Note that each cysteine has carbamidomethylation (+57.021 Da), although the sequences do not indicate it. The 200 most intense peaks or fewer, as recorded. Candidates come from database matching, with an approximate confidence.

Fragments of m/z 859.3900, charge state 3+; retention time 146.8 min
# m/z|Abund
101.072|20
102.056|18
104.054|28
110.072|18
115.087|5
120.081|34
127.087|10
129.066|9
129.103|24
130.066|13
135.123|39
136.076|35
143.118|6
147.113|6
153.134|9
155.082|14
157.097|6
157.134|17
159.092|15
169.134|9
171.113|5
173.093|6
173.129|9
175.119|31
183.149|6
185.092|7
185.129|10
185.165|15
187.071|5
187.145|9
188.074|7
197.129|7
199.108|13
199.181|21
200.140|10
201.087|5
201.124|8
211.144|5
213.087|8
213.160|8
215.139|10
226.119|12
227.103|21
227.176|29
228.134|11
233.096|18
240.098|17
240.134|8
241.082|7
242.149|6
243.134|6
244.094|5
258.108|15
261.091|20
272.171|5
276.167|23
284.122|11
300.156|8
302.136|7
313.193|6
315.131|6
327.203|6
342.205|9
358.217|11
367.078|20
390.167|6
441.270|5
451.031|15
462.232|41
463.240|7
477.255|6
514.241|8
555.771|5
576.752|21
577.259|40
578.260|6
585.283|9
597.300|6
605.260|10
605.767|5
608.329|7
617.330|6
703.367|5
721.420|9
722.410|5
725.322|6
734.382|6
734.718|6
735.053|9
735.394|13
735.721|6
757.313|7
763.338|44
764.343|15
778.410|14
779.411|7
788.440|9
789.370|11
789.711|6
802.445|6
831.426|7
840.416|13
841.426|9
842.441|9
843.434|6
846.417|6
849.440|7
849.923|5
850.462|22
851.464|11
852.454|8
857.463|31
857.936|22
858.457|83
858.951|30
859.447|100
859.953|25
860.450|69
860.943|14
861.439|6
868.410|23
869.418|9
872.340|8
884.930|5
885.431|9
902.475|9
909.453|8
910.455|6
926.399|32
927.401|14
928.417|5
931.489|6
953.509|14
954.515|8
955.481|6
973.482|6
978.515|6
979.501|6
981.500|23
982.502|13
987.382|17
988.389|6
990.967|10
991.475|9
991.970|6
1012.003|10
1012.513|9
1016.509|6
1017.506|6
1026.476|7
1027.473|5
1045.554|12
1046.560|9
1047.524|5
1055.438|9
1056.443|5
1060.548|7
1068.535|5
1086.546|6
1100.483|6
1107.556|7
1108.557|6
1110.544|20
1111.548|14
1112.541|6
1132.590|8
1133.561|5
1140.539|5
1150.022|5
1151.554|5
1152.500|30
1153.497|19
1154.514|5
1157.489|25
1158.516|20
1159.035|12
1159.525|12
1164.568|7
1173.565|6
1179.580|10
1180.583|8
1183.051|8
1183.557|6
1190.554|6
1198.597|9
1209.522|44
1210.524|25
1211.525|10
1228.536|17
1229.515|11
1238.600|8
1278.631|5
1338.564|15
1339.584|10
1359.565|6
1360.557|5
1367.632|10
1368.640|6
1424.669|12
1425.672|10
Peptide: MEPRAPWIEQEGPEYWDGETR
Conf.: confident
Monoisotopic mass: 2575.1438 Da
Explained intensity: 34%
Backbone bonds with an ion: 16 of 20
Precursor neutral mass: 2575.148 Da
Annotation:
immonium Q: 101.072
immonium E: 102.056
immonium M: 104.054
immonium Y: 136.076
immonium W: 159.092
y1+: 175.119
a2+: 233.096
b2+: 261.091
y2+: 276.167
int. EGP: 284.122
int. QEG: 315.131
int. PEY: 390.167
y4+: 462.232
b4+: 514.241
b9++: 555.771
y9++: 576.752
y5+: 577.259
y5+ isotope: 578.260
b5+: 585.283
y10++: 605.260
y10++ isotope: 605.767
int. PRAPW: 608.329
int. PRAPWI: 721.420
y6+: 763.338
y6+ isotope: 764.343
a7+: 840.416
a7+ isotope: 841.426
b7+: 868.410
b7+ isotope: 869.418
y7+: 926.399
y7+ isotope: 927.401
a8+: 953.509
a8+ isotope: 954.515
b8+: 981.500
b8+ isotope: 982.502
y8+: 1055.438
y8+ isotope: 1056.443
b9+: 1110.544
b9+ isotope: 1111.548
y19-NH3++: 1150.022
y9+: 1152.500
y9+ isotope: 1153.497
y10+: 1209.522
y10+ isotope: 1210.524
y10+ 2nd isotope: 1211.525
b10+: 1238.600
y11+: 1338.564
b11+: 1367.632
b11+ isotope: 1368.640
b12+: 1424.669
b12+ isotope: 1425.672

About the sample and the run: The origin of the sample is Homo sapiens. Fragmentation = HCD.